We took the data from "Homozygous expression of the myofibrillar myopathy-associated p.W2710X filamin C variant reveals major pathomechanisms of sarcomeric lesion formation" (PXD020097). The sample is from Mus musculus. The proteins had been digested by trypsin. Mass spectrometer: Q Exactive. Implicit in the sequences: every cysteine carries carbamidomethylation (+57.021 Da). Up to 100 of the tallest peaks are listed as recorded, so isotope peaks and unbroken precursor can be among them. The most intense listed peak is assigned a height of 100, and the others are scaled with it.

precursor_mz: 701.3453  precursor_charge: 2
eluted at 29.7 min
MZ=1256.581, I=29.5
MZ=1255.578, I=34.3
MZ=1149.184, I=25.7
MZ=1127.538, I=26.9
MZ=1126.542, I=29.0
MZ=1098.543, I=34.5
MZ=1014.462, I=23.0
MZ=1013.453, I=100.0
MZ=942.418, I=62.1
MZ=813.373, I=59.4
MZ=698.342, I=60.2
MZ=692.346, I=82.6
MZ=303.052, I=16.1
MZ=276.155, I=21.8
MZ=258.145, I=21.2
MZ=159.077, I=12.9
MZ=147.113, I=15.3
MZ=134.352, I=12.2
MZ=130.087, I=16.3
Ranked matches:
* RTPEVDDEALEK (almost certain)
Modified residues: none | Molecular formula: C58H96N16O24 | Precursor error: -1.6 ppm | Matched intensity: 90% | Bonds covered: 6 of 11 | Precursor neutral mass: 1400.676 Da
Peak assignments: 1013.45 b9; 692.35 precursor-H2O 2+; 942.42 b8; 698.34 b6; 813.37 b7; 1098.54 a10; 1255.58 b11; 1256.58 b11 13C; 1126.54 b10; 1127.54 b10 13C; 1014.46 b9 13C; 276.16 y2; 258.15 y2-H2O; 130.09 y1-NH3; 147.11 y1